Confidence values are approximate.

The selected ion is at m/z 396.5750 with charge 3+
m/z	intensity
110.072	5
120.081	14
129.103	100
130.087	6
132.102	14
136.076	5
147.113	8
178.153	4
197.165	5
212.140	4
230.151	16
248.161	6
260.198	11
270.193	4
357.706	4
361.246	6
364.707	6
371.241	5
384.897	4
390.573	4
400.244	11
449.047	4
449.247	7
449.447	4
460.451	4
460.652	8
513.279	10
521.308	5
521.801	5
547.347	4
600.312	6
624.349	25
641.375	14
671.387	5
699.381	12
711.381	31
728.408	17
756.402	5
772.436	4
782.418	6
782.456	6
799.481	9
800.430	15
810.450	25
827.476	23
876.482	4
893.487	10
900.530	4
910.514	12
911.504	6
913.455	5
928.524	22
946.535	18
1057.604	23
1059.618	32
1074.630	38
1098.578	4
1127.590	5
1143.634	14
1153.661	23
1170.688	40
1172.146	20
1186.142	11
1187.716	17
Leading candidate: KIRQDSVTKL (99%)
PTMs: none; Chemical formula: C51H94N16O16; Theoretical neutral mass: 1186.7034 Da; Backbone bonds with an ion: 7 of 9; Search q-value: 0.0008; Source protein: Heat shock factor protein 1 (HSF1, Q00613); Location: 131-140; Residues the ladder does not order: R3-D5
Peak annotations: 1059.618 y9 | 711.381 b6-NH3 | 810.450 b7-NH3 | 624.349 b5-NH3 | 827.476 b7 | 928.524 b8 | 946.535 y8 | 728.408 b6 | 1187.716 prec | 132.102 y1 | 641.375 b5 | 910.514 b8-H2O | 260.198 y2 | 513.279 internal-IRQD | 799.481 a7 | 361.246 y3 | 364.707 b6^2+ | 911.504 b8-NH3 | 521.801 y9-NH3^2+ | 521.308 y9-H2O^2+ | 900.530 a8 | 390.573 prec-H2O^3+ | 547.347 y5

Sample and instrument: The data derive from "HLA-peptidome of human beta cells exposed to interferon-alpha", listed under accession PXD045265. Sample origin: Homo sapiens. Recorded for this sample: strain: ECN90 beta-cell line; material: pancreatic beta cells; treatment: interferon-alpha; fraction: even HPLC fractions pool. Enzyme: none (no digestion step). The spectra were recorded on Q Exactive HF.